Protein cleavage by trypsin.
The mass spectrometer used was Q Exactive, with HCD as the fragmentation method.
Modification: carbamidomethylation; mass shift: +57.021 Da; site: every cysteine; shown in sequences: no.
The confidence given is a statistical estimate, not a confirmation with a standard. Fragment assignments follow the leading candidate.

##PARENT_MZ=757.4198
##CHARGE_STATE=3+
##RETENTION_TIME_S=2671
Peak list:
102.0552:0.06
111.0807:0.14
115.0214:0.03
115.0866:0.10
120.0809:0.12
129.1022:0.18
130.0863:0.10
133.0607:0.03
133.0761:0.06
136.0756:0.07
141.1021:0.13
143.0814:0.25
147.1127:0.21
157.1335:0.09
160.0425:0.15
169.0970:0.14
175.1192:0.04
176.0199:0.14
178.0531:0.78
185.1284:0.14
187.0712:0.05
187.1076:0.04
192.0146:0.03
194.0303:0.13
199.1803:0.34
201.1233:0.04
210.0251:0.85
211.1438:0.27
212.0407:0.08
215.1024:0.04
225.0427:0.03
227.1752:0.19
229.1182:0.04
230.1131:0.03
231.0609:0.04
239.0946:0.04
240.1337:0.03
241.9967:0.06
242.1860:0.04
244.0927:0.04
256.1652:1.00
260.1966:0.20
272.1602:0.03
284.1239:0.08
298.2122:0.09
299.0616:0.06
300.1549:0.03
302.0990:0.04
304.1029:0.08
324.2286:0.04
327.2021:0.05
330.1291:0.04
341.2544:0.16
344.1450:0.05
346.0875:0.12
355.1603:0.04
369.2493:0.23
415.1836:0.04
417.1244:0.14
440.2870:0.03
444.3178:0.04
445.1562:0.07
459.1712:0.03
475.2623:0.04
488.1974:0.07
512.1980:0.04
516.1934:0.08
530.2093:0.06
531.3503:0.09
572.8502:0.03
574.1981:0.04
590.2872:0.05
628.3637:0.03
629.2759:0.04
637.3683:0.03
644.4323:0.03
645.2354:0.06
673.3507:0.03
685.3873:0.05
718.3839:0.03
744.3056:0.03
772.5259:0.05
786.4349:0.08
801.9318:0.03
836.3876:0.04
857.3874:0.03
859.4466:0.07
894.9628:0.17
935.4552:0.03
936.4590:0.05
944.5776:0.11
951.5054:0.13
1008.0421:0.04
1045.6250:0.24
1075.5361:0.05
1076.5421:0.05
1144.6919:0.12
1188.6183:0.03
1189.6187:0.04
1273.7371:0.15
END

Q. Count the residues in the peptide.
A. It contains 22 residues.

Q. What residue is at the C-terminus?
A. K (lysine).

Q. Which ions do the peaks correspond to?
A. imm(E) at 102.0552, a(2) at 115.0866, y(1)-H2O at 129.1022, y(1)-NH3 at 130.0863, b(2) at 143.0814, y(1) at 147.1127, y(2)-H2O at 242.1860, b(3) at 256.1652, y(2) at 260.1966, internal ISA at 272.1602, internal ALI at 298.2122, internal LAD at 300.1549, internal ADD at 302.0990, internal DDV at 330.1291, a(4) at 341.2544, internal DVE at 344.1450, internal DDD at 346.0875, b(4) at 369.2493, internal LADD at 415.1836, internal ADDD at 417.1244, y(4) at 444.3178, internal DDDV at 445.1562, internal DDVE at 459.1712, y(5) at 531.3503, y(11)++ at 572.8502, y(12)-H2O++ at 628.3637, y(12)++ at 637.3683, y(6) at 644.4323, y(7) at 772.5259, y(15)++ at 801.9318, y(16)++ at 859.4466, y(17)++ at 894.9628, y(9) at 944.5776, y(18)++ at 951.5054, y(19)++ at 1008.0421, y(10) at 1045.6250, y(11) at 1144.6919, y(12) at 1273.7371

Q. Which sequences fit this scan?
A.
  AALILADDDVEVTGDKISAILK: 99%

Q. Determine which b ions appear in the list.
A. b2, b3 and b4.

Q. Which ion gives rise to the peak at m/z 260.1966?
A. m/z 260.1966 = y(2); the last 2 residues (LK), charge 1+.

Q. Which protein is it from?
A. Large ribosomal subunit protein P1 (A0A1I8IGI2), residues 14 to 35; the same sequence is also encoded elsewhere (other genes: 4).